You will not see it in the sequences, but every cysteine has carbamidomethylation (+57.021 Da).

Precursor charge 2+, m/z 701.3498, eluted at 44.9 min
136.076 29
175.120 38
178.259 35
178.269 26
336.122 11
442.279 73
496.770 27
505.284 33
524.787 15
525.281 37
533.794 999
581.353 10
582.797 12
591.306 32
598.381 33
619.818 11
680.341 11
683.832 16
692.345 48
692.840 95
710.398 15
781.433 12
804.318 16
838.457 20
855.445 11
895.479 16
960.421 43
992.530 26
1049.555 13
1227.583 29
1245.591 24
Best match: YGDGPGGAERPLGR
Confidence in the match: 99%
Mods: none | Theoretical neutral mass: 1400.6797 Da | Precursor error: +3.8 ppm | Intensity explained: 93% | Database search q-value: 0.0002 | Protein match: Hypothetical conserved protein (RHE_CH01636, Q2K9Q1) | Protein's organism: Rhizobium etli | Neutral mass: 1400.685 Da | Order taken from the database: P5-E9, P11-G13
Labelled peaks: {"136.076": "Imm-Y", "175.120": "y1+", "336.122": "b3+", "442.279": "y4+", "496.770": "y10-NH3++", "505.284": "y10++", "524.787": "y11-H2O++", "525.281": "y11-NH3++", "533.794": "y11++", "581.353": "y5-NH3+", "582.797": "y12-NH3++", "591.306": "y12++", "598.381": "y5+", "619.818": "y13++", "692.345": "prec-H2O++", "692.840": "prec-NH3++", "710.398": "y6-NH3+", "781.433": "y7-NH3+", "804.318": "b9+", "838.457": "y8-NH3+", "895.479": "y9-NH3+", "960.421": "b10+", "992.530": "y10-NH3+", "1049.555": "y11-NH3+", "1227.583": "b13+"}

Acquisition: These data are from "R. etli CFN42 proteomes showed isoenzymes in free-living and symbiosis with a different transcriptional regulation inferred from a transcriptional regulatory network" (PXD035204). The material is from Rhizobium etli CFN 42. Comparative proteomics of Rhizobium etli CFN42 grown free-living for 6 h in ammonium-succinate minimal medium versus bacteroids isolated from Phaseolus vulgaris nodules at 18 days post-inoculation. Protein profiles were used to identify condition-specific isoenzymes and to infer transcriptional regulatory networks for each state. Experimental condition: strain: CFN42; material: bacteroids from root nodules; setting: symbiosis with Phaseolus vulgaris; time: 18 days post-inoculation. Cleaved with trypsin. The instrument in this experiment was LTQ; ions were fragmented by HCD.